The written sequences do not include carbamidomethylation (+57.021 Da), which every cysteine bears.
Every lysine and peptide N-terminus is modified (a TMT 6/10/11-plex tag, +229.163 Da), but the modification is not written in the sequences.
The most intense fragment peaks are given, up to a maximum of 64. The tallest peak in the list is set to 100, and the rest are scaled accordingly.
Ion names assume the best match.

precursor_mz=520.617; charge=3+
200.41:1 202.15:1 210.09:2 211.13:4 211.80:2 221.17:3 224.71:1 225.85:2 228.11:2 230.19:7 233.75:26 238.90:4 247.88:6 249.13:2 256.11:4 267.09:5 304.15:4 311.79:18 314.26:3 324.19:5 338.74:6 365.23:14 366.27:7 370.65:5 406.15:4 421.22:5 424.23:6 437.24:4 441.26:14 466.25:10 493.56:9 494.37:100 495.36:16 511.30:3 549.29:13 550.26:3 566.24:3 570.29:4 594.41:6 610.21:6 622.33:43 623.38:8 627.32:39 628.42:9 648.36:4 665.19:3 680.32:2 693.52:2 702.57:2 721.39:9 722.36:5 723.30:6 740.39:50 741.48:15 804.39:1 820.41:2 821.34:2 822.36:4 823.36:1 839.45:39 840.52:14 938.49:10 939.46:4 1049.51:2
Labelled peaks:
* 304.15 = y2 +ER
* 441.26 = y3 +H
* 221.17 = y3(2+)
* 570.29 = y4 +E
* 627.32 = y5 +G
* 314.26 = y5(2+)
* 740.39 = y6 +L
* 370.65 = y6(2+)
* 839.45 = y7 +V
* 938.49 = y8 +V
* 494.37 = b2 +TY
* 622.33 = b3 +Q
* 311.79 = b3(2+)
* 721.39 = b4 +V
* 820.41 = b5 +V
* 424.23 = y3-NH3
* 466.25 = a2
* 594.41 = a3
* 495.36 = b2 iso1
* 623.38 = b3 iso1
* 628.42 = y5 iso1
* 741.48 = y6 iso1
* 840.52 = y7 iso1
* 939.46 = y8 iso1
ID: TYQVVLGEHER (almost certain)
Modifications: only the fixed ones | Theoretical neutral mass: 1558.8306 Da | Intensity explained: 70% | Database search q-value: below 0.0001 | Protein match: Chymotrypsin-like elastase family member 3B (Cela3b, Q9CQ52) | Taxon: Mus musculus | Precursor neutral mass: 1558.829 Da | Residues the ladder does not order: T1-Y2, E10-R11

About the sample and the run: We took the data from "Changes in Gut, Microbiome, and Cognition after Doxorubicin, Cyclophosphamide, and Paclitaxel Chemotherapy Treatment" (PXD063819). The sample was taken from Mus musculus. Digestion enzyme: trypsin. The mass spectrometer was Orbitrap Eclipse. Fragment masses are of low resolution, good to about 0.5 m/z.